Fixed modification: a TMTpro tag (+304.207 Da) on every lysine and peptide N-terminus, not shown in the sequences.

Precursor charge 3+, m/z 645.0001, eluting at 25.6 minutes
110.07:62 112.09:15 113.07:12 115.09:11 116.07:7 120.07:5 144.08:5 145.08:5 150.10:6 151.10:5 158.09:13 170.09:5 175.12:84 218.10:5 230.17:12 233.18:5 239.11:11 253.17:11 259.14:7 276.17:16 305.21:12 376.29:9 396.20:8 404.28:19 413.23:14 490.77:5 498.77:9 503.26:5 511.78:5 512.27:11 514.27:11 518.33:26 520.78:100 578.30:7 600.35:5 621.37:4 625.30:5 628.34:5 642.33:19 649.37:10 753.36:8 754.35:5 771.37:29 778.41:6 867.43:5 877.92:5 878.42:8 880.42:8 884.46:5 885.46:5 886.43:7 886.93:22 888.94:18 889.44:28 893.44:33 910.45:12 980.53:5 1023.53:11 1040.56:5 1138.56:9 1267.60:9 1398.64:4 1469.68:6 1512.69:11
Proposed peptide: VNMEDLREQTHTR (very high, 99%)
Mods: only the fixed ones
Chemical formula: C73[13C]7H134N24[15N]2O27S
Theoretical neutral mass: 1931.9808 Da
Precursor error: -1.2 ppm
Explained intensity: 71%
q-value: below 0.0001
Precursor neutral mass: 1931.978 Da
Order not shown by the fragments: L6-R7
What each peak is:
  520.78 y8(2+)
  175.12 y1
  110.07 Imm-H
  893.44 b5
  771.37 y6
  518.33 b2
  404.28 b1
  642.33 y5
  276.17 y2
  112.09 Imm-R-17
  413.23 y3
  158.09 y1-17
  305.21 tag ion
  910.45 y7-17
  514.27 y4
  1023.53 y8-17
  239.11 internal TH
  1512.69 y12-17
  512.27 y8-17(2+)
  649.37 b3
  376.29 a1
  1267.60 y10-17
  1138.56 y9-17
  396.20 y3-17
  753.36 y6-18
  578.30 y9(2+)
  259.14 y2-17
  778.41 b4
  1040.56 y8
  625.30 y5-17
  754.35 y6-17
  511.78 y8-18(2+)
  1398.64 y11-17
  621.37 a3

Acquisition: Organism(s): Homo sapiens. Sample conditions: strain: LNCaP; material: nuclear lysate. The digestion used trypsin. The peptide ions were fragmented by HCD; the mass spectrometer was Orbitrap Exploris 480.